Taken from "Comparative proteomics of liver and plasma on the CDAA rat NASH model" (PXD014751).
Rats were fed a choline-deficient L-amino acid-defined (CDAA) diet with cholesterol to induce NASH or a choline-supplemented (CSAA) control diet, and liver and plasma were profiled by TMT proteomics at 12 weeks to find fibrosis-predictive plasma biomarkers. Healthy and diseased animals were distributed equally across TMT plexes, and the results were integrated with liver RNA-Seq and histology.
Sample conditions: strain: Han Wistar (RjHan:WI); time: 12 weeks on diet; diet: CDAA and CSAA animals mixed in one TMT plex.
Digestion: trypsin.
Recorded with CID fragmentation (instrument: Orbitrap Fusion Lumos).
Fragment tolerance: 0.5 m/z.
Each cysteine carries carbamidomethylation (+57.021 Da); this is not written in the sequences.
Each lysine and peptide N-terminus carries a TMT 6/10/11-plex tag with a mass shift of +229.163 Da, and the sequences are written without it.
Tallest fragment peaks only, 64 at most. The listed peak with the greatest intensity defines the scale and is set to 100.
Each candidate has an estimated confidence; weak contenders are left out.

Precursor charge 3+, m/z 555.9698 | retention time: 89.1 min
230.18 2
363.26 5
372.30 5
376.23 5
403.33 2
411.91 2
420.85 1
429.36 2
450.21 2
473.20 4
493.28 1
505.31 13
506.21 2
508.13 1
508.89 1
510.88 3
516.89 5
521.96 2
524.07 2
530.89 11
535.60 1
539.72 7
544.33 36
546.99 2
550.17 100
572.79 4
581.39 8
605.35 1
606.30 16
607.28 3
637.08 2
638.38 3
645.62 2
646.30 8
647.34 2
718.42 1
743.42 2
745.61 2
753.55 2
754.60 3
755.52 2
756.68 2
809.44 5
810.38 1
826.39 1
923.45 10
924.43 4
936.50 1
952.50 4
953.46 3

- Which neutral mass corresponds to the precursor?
  Taking the proton mass 1.00728 off the m/z and then multiplying by 3 gives 1664.888 Da.

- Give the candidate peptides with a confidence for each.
  1) GYPVYNHTEK	99%

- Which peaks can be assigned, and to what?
  y4^2 at 372.30, y1 at 376.23, y5^2 at 429.36, y2 at 505.31, y2 isotope at 506.21, y6^2 at 510.88, b7^2 at 530.89, parent-H2O^3 at 550.17, b8^2 at 581.39, y3 at 606.30, y3 isotope at 607.28, b4 at 646.30, b4 isotope at 647.34, y4 at 743.42, b5 at 809.44, b5 isotope at 810.38, b6 at 923.45, b6 isotope at 924.43

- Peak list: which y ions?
  y1, y2, y3, y4, y5 and y6.